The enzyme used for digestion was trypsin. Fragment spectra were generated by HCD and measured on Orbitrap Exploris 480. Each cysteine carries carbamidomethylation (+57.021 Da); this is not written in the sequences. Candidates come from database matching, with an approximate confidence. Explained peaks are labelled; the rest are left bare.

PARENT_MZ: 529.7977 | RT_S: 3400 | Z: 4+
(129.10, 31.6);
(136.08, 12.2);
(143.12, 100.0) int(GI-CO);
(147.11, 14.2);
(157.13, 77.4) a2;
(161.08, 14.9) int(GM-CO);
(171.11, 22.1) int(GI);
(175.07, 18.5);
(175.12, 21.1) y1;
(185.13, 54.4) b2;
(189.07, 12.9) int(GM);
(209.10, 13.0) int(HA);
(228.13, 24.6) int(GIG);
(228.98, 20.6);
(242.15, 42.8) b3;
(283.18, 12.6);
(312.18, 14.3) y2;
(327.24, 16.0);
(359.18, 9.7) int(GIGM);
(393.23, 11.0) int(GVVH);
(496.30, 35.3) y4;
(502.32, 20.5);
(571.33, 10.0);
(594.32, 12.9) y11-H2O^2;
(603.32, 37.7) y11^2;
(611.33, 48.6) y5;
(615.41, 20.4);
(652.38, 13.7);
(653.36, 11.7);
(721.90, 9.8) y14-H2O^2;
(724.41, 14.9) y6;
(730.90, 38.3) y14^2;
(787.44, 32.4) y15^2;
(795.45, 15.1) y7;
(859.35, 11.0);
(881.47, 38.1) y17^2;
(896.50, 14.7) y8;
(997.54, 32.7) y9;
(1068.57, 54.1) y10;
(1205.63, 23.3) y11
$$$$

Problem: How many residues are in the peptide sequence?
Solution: It contains 21 residues.

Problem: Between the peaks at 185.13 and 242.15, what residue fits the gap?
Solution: For a gap of 57.02, the match is glycine (G), with residue mass 57.02.

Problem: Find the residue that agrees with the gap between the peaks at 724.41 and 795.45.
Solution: The two peaks differ by 71.04; this matches alanine (A), residue mass 71.04.

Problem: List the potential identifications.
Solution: LAGIGMIGVVHATTAIDAIHR
Match confidence: 99%

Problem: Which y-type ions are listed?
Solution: y1, y2, y4, y5, y6, y7, y8, y9, y10, y11, y14, y15 and y17.

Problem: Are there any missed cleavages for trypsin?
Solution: Count: 0.

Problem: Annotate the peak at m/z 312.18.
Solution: The ion at m/z 312.18 is y2, corresponding to the last 2 residues (HR), charge 1+.

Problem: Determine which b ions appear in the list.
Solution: b2 and b3.